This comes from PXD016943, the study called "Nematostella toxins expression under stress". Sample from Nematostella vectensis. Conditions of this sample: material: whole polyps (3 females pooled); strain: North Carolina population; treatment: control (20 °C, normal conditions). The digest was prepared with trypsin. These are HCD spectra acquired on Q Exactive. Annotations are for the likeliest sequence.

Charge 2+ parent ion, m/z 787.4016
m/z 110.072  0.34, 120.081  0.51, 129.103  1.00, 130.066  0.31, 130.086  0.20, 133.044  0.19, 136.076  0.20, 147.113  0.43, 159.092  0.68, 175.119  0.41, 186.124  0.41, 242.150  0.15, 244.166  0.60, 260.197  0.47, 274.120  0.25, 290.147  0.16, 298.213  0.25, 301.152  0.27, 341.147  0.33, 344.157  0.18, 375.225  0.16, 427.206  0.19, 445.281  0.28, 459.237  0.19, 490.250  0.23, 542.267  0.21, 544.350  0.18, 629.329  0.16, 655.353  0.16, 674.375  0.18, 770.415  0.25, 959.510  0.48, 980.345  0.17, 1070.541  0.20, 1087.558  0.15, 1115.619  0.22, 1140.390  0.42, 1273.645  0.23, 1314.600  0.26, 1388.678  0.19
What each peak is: 147.113 is y1, 260.197 is y2, 375.225 is y3, 490.250 is y4, 674.375 is y6, 959.510 is y9, 1087.558 is y10, 1273.645 is y11, 1388.678 is y12, 186.124 is b2, 301.152 is b3, 1314.600 is b12, 129.103 is y1-H2O, 130.086 is y1-NH3, 1070.541 is y10-NH3, 298.213 is int(IAI), 159.092 is W immonium
Proposed peptide: GKDWQGDIAIDDIK (very strong, 99%)
Mods: none
Calculated mass: 1572.7784 Da
Precursor error: +6.5 ppm
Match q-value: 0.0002
Protein: Trypsin-containing gene product A (trypsin A, A0A1T4JH19)
Organism: Nematostella vectensis
Observed mass: 1572.789 Da
Residues whose order the peaks leave open: G1-K2, G6-I8, A9-I10